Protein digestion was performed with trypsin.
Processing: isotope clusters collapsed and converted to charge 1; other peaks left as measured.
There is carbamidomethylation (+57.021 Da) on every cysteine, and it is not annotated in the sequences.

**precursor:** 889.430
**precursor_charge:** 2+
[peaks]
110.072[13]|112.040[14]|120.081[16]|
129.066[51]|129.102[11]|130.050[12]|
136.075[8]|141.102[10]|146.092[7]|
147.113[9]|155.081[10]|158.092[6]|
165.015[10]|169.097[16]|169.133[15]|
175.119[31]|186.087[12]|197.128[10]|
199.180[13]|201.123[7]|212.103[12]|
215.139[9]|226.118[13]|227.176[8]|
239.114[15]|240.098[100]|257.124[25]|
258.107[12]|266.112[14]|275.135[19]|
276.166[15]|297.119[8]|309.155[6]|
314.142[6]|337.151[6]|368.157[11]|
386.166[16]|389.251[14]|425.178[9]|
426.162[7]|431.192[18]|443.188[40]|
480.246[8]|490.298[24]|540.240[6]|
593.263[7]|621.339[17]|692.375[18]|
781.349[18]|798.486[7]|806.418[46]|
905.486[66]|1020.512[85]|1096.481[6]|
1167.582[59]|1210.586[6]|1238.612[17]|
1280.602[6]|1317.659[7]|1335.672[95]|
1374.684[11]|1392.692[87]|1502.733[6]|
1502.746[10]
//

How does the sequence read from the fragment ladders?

A precursor at m/z 889.430 with charge 2+ means a neutral mass of 1776.845 Da.

y-ion ladder, read starting at the C-terminus, from H2O plus a proton (19.018):
y1 175.119: +156.101 = R
y2 276.166: +101.047 = T
y3 389.251: +113.085 = L/I
y4 490.298: +101.047 = T
y5 621.339: +131.041 = M
y6 692.375: +71.036 = A
y7 806.418: +114.043 = N
y8 905.486: +99.068 = V
y9 1020.512: +115.026 = D
y10 1167.582: +147.070 = F
y11 1238.612: +71.030 = A
y12 1335.672: +97.060 = P
y13 1392.692: +57.020 = G
MH+ - last y ion: 385.16 = an unread stretch

The b ions, taken from the N-terminus, build up from a proton (1.007):
b1 130.050: +129.043 = a gap consistent with E
b2 258.107: +128.057 = Q
b3 386.166: +128.059 = Q
b4 443.188: +57.022 = G
b5 540.240: +97.052 = P

Combined: [gap 129.043]QQGPAFDVNAMTLTR. These steps give only the mass of each gap. L is written for L/I.

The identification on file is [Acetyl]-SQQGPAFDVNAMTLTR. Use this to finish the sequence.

The gap of 129.043 is [Acetyl]-S, calculated 129.043.
Calculated mass 1776.846 Da; observed 1776.845 Da.

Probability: 99%
Peak assignments: {"b2-H2O": 240.10, "y12": 1335.67, "y13": 1392.69, "y9": 1020.51, "y8": 905.49, "y10": 1167.58, "y7": 806.42, "b4": 443.19, "y1": 175.12, "internal QQ": 257.12, "y4": 490.30, "y6": 692.38, "internal PAFD": 431.19, "y11": 1238.61, "y5": 621.34, "imm. F": 120.08, "b3": 386.17, "internal PA": 169.10, "y2": 276.17, "y3": 389.25, "internal GPA": 226.12, "internal QG": 186.09, "b1": 130.05, "b2": 258.11, "b3-H2O": 368.16, "y13-H2O": 1374.68, "internal TL-H2O": 197.13, "internal GP": 155.08, "internal PA-CO": 141.10, "y14-H2O": 1502.75, "b4-H2O": 425.18, "internal TL": 215.14, "b6-H2O": 593.26, "b4-NH3": 426.16, "y12-H2O": 1317.66, "b5": 540.24, "y1-NH3": 158.09}